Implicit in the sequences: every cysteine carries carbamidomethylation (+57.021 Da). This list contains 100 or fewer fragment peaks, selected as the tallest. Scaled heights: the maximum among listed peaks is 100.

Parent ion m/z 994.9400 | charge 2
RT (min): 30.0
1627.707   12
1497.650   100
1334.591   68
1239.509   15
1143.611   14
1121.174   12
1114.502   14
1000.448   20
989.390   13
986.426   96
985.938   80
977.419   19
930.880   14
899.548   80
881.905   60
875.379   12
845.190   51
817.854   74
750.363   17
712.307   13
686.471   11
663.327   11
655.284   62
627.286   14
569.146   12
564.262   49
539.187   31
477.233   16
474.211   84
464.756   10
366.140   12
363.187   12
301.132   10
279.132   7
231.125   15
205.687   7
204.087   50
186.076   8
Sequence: (-17.03)-QDKHYGYNSYSVSNSEK (confident)
Modifications: cyclisation to pyroglutamate on the N-terminus; Elemental formula: C86H121N23O32; Theoretical neutral mass: 1987.8548 Da; Mass error: +5.4 ppm; Share of listed intensity explained: 69%; Source protein: Cathepsin B (CTSB, P07858); Order not shown by the fragments: Q1-D2, S9-Y10, S15-K17
Ion assignments: 301.132 is HY internal; 363.187 is y_3; 474.211 is b_4-H2O; 477.233 is y_4; 564.262 is y_5; 627.286 is a_5; 655.284 is b_5; 663.327 is y_6; 712.307 is b_6; 750.363 is y_7; 817.854 is y_14++; 875.379 is b_7; 881.905 is y_15++; 985.938 is prec-H2O++; 986.426 is prec-NH3++; 1000.448 is y_9; 1114.502 is y_10; 1239.509 is b_10; 1334.591 is y_12; 1497.650 is y_13

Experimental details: Sampled organism(s): Homo sapiens. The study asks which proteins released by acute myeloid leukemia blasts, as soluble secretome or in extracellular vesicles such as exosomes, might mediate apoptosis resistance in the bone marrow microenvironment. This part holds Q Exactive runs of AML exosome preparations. Exosomes/extracellular vesicles isolated from AML blast culture supernatants; proteins digested and analysed by LC-MS/MS on a Q Exactive. Conditions of this sample: material: exosomes (extracellular vesicles) from AML blasts; clinical group: acute myeloid leukemia; method: LC-MS/MS, Q Exactive. Proteins were proteolysed with trypsin. Fragmentation was carried out by HCD.